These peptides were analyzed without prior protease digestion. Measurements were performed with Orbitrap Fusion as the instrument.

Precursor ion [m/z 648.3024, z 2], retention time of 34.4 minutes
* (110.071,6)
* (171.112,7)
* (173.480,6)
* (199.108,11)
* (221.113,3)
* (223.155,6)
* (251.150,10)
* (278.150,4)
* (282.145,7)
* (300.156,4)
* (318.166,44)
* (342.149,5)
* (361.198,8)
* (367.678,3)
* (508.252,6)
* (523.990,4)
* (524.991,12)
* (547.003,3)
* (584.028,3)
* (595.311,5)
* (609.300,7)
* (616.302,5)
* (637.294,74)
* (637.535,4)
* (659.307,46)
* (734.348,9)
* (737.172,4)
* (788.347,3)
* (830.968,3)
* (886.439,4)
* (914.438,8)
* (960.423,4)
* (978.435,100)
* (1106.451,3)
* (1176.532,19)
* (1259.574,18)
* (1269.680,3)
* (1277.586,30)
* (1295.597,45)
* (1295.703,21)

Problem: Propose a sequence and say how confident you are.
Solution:
* HLQEEPPM(+15.99)PTT	very high, 99%

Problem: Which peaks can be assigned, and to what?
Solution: {"221.113": "y2", "318.166": "y3", "659.307": "y6", "788.347": "y7", "251.150": "b2", "508.252": "b4", "637.294": "b5", "734.348": "b6", "367.678": "b6(2+)", "978.435": "b8", "1176.532": "b10", "300.156": "y3-H2O", "595.311": "y6-CH4SO", "361.198": "b3-H2O", "914.438": "b8-CH4SO", "960.423": "b8-H2O", "223.155": "a2", "609.300": "a5", "616.302": "parent-CH4SO(2+)", "1295.597": "parent", "171.112": "internal PT-CO", "199.108": "internal PT", "342.149": "internal PPM(+15.99)", "110.071": "H immonium"}